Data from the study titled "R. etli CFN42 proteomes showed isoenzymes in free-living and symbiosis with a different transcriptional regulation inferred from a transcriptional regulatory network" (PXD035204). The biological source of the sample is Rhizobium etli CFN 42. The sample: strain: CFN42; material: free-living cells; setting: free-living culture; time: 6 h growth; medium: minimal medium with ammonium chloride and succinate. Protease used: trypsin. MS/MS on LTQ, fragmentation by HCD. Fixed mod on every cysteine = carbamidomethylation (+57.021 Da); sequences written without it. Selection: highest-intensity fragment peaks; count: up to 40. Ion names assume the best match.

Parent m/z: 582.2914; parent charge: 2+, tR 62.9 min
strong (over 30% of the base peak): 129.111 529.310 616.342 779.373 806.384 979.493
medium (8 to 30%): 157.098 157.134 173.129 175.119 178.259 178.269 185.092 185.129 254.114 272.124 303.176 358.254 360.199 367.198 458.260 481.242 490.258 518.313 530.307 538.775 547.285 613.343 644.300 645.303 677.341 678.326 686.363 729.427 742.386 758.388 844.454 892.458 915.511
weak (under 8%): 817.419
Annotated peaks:
175.119 y1
547.285 y5
678.326 y6
779.373 y7
892.458 y8
979.493 y9
538.775 y10^2+
185.092 b2
272.124 b3
481.242 y9-H2O^2+
254.114 b3-H2O
367.198 b4-H2O
157.098 a2
Ranked matches:
1. SPSITMTEAAR 99%
Calculated mass: 1162.5652 Da
Explained intensity: 47%
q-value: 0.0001
Protein match: Polysaccharide inhibition protein (RHE_PD00258, Q8KLE5)
Position in protein: 143-153
Protein's organism: Rhizobium etli